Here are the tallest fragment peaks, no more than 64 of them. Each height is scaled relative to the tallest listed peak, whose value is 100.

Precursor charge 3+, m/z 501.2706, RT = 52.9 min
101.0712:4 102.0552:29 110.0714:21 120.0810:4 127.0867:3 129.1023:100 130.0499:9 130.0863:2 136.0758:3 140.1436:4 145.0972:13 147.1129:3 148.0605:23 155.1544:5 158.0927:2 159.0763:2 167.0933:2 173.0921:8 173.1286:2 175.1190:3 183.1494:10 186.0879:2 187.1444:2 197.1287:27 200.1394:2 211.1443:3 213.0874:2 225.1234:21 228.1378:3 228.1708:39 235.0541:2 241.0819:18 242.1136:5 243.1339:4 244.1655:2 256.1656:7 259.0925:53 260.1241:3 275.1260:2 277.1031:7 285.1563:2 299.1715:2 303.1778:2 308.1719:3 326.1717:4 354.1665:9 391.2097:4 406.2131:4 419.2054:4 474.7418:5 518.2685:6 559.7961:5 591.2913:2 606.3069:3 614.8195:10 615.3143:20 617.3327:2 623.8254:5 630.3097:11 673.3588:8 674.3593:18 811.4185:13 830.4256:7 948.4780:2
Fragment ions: 175.1190 y1 +R | 303.1778 y3 +AG | 518.2685 y5 +SQ | 617.3327 y6 +V | 674.3593 y7 +G | 811.4185 y8 +H | 406.2131 y8^2+ | 948.4780 y9 +H | 474.7418 y9^2+ | 559.7961 y11^2+ +GL | 623.8254 y12^2+ +Q | 673.3588 y13^2+ +V | 256.1656 b2 +(+57.02)-VV | 158.0927 y1-17 | 614.8195 y12-18^2+ | 615.3143 y12-17^2+ | 129.1023 a1 | 228.1708 a2 | 186.0879 int QG | 275.1260 int HH | 285.1563 int VQG | 299.1715 int QGL | 308.1719 int GLH | 101.0712 Q immonium | 110.0714 H immonium
Sequence: (+57.02)-VVQGLHHGVSQAGR (85%)
Modifications: carbamidomethylation on the N-terminus | Share of listed intensity explained: 48% | Backbone bonds with an ion: 10 of 13 | Source protein: Suprabasin (SBSN, Q6UWP8) | Residues: 404-417 | Taxon: Homo sapiens | Measured neutral mass: 1500.790 Da

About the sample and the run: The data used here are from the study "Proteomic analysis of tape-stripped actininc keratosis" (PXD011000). Organism: Homo sapiens. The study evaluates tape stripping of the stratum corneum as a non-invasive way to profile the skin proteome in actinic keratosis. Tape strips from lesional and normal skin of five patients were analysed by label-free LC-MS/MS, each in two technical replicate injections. Sample details: material: skin stratum corneum (tape strip); clinical group: normal skin. The protease here was trypsin. Spectra from Q Exactive, fragmentation method HCD.